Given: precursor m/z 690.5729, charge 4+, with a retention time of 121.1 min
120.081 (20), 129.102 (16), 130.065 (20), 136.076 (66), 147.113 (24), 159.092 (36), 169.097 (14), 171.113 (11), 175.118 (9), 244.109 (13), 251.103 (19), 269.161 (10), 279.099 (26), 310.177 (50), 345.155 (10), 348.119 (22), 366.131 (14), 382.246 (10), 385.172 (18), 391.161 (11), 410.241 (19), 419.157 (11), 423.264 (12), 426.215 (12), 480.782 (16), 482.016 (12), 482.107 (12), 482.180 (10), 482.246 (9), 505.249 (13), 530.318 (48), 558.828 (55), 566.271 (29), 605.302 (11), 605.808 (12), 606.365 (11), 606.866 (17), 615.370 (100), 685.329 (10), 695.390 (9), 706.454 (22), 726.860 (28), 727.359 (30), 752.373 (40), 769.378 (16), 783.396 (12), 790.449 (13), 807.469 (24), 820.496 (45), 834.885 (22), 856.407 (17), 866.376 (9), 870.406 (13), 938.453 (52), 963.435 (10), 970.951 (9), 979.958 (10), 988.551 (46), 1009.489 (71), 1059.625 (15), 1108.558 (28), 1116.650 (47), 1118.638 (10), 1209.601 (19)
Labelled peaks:
m/z 136.076: imm. Y
m/z 159.092: imm. W
m/z 175.118: y1
m/z 251.103: a2
m/z 279.099: b2
m/z 345.155: internal-GWT
m/z 348.119: b3-H2O
m/z 366.131: b3
m/z 385.172: internal-PATD
m/z 419.157: b4-H2O
m/z 505.249: y7^2
m/z 566.271: y4
m/z 605.302: y9^2
m/z 605.808: y9^2 iso1
m/z 685.329: y18^3
m/z 726.860: y11^2
m/z 727.359: y11^2 iso1
m/z 752.373: y5
m/z 783.396: y12^2
m/z 938.453: y6
m/z 1009.489: y7
m/z 1108.558: y8
m/z 1209.601: y9
Suggested sequence: YDSAPATDGSGTALGWTVAWK(cm)NNYR - 0.75

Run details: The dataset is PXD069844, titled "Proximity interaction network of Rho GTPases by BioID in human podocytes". Sample organism: Homo sapiens. Sample details: material: immortalized podocytes, streptavidin pulldown; treatment: BioID bait Cdc42; genotype: wild type. The protease here was trypsin. The instrument in this experiment was Orbitrap Fusion.